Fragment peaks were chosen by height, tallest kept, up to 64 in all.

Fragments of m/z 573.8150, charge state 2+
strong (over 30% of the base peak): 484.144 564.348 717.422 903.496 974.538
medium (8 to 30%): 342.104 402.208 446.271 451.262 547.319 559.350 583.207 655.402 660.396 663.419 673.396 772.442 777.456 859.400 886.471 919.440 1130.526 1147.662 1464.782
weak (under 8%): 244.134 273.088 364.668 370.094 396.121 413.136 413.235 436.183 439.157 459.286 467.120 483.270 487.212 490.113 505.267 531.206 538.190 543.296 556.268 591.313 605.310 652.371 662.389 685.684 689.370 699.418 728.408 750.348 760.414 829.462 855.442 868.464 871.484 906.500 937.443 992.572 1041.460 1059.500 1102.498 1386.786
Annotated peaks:
| m/z | ion |
|---|---|
| 446.271 | y4 |
| 559.350 | y5 +L |
| 660.396 | y6 +T |
| 717.422 | y7 +G |
| 903.496 | y8 +W |
| 974.538 | y9 +A |
| 244.134 | b3 +TAA |
| 699.418 | y7-H2O |
| 886.471 | y8-NH3 |
Best match: TAAWGTLGTLR 99%
PTMs: none
Formula: C51H83N15O15
Precursor mass error: -3.4 ppm
Intensity explained: 39%
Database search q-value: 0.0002
Protein: Annexin A9 (ANXA9, O76027)

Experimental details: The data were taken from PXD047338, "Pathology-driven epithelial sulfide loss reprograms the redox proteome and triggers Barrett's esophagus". The sample under study is from Homo sapiens. Conditions of this sample: material: esophageal biopsy. Digestion of the proteins employed trypsin. MS/MS acquired on timsTOF Pro 2.